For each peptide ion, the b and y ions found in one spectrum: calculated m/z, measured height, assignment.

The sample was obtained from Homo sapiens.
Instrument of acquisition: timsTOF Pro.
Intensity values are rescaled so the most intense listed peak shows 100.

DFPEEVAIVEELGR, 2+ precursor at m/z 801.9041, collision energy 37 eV
<pre>
489.198 / 55 b4+
603.310 / 51 y5+
618.241 / 79 b5+
702.378 / 69 y6+
717.309 / 100 b6+
788.346 / 59 b7+
815.462 / 81 y7+
886.499 / 73 y8+
901.430 / 67 b8+
985.568 / 40 y9+
1114.610 / 70 y10+
1340.706 / 85 y12+
</pre>

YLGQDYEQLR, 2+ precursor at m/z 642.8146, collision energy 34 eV
<pre>
277.155 / 27 b2+
288.203 / 10 y2+
334.176 / 22 b3+
416.262 / 16 y3+
462.235 / 8 b4+
545.304 / 60 y4+
577.262 / 29 b5+
708.367 / 70 y5+
740.325 / 16 b6+
823.394 / 100 y6+
951.453 / 15 y7+
997.426 / 5 b8+
1008.474 / 65 y8+
1121.559 / 27 y9+
</pre>

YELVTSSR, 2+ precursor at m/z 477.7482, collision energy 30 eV
<pre>
293.113 / 28 b2+
349.183 / 35 y3+
406.197 / 12 b3+
450.231 / 89 y4+
549.299 / 100 y5+
662.383 / 87 y6+
791.426 / 32 y7+
</pre>

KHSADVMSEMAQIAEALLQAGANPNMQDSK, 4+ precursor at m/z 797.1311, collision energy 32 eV
<pre>
410.187 / 100 y7++
424.230 / 34 b4+
467.208 / 83 y8++
477.230 / 65 y4+
531.238 / 34 y10++
594.263 / 94 b11++
608.271 / 35 y5+
638.326 / 29 b6+
658.292 / 71 b12++
722.314 / 31 y6+
743.870 / 87 y14++
769.366 / 25 b7+
814.874 / 63 b15++
819.367 / 44 y7+
850.393 / 60 b16++
856.398 / 22 b8+
906.935 / 63 b17++
933.409 / 41 y8+
963.477 / 57 b18++
985.441 / 31 b9+
999.999 / 58 y19++
1027.506 / 39 b19++
1061.468 / 61 y10+
1116.481 / 46 b10+
1132.505 / 33 y11+
1184.075 / 66 b23++
1260.564 / 33 y12+
1315.577 / 24 b12+
</pre>

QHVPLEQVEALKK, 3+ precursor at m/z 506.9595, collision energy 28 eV
<pre>
365.193 / 32 b3+
459.329 / 63 y4+
575.330 / 100 b5+
588.372 / 3 y5+
687.440 / 20 y6+
704.373 / 46 b6+
944.541 / 44 y8+
</pre>

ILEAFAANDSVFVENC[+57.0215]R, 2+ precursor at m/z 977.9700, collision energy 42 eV
<pre>
574.324 / 88 b5+
645.361 / 84 b6+
716.398 / 100 b7+
824.372 / 83 y6+
1010.472 / 84 y8+
1239.542 / 50 y10+
1528.685 / 64 y13+
</pre>

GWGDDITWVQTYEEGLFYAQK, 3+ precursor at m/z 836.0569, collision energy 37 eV
<pre>
275.171 / 51 y2+
346.208 / 51 y3+
416.156 / 83 b4+
509.272 / 76 y4+
531.183 / 53 b5+
644.267 / 44 b6+
656.340 / 56 y5+
674.825 / 100 y11++
738.854 / 63 y12++
745.315 / 64 b7+
769.424 / 64 y6+
826.446 / 41 y7+
931.394 / 71 b8+
955.488 / 45 y8+
1030.463 / 46 b9+
1084.531 / 71 y9+
1247.594 / 34 y10+
1259.569 / 32 b11+
</pre>

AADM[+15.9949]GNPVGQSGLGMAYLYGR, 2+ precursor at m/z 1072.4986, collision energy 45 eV
<pre>
395.204 / 96 y3+
576.208 / 100 b6+
671.351 / 72 y5+
673.261 / 77 b7+
742.388 / 52 y6+
772.329 / 46 b8+
829.351 / 79 b9+
1043.534 / 60 y9+
1044.442 / 58 b11+
1372.668 / 50 y13+
</pre>

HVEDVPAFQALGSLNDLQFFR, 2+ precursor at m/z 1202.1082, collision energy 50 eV
<pre>
469.256 / 41 y3+
481.204 / 100 b4+
580.273 / 45 b5+
597.314 / 47 y4+
710.398 / 41 y5+
748.362 / 31 b7+
895.431 / 37 b8+
939.468 / 69 y7+
1023.489 / 64 b9+
1094.526 / 28 b10+
1196.606 / 24 y10+
</pre>

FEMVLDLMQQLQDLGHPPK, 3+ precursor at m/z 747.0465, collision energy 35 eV
<pre>
341.218 / 64 y3+
408.159 / 32 b3+
478.277 / 26 y4+
507.227 / 37 b4+
535.299 / 44 y5+
630.838 / 80 y11++
648.383 / 100 y6+
735.338 / 15 b6+
752.901 / 38 y13++
763.410 / 10 y7+
810.414 / 4 y14++
866.956 / 35 y15++
891.468 / 42 y8+
916.490 / 58 y16++
982.011 / 37 y17++
1004.552 / 35 y9+
1046.532 / 40 y18++
1132.611 / 23 y10+
1260.670 / 9 y11+
</pre>

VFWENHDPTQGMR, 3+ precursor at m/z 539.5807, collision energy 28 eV
<pre>
471.217 / 64 y8++
592.759 / 41 y10++
685.799 / 48 y11++
689.340 / 100 y6+
759.333 / 49 y12++
804.367 / 18 y7+
928.395 / 30 b7+
941.426 / 27 y8+
1055.469 / 24 y9+
1184.511 / 40 y10+
</pre>